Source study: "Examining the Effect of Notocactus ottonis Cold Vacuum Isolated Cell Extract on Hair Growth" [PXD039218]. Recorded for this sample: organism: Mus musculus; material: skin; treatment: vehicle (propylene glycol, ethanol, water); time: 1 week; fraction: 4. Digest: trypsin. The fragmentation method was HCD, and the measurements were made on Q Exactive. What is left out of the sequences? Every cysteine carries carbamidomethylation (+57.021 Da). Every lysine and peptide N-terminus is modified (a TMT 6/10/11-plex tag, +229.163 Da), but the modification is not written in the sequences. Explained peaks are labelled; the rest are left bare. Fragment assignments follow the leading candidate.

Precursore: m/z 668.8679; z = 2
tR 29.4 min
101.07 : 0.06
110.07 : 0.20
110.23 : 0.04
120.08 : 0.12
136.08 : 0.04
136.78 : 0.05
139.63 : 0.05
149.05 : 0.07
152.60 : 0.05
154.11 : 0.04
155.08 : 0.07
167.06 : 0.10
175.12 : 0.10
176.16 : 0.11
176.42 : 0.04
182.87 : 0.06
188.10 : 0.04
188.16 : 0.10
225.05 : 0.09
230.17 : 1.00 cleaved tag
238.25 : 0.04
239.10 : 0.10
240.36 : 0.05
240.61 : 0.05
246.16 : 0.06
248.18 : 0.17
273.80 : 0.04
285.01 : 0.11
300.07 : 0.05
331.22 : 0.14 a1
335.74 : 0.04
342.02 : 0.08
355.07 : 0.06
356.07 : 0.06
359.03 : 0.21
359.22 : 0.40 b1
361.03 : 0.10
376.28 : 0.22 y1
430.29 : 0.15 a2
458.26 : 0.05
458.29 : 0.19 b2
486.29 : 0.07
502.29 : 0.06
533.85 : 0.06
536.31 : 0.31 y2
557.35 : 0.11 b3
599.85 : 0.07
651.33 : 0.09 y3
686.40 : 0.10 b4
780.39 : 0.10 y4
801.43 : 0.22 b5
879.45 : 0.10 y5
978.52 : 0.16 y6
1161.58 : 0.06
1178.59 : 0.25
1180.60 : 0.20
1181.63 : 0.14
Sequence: EVVEDCK [99%]
Modifications: only the fixed ones | Theoretical neutral mass: 1335.7110 Da | Precursor error: +7.7 ppm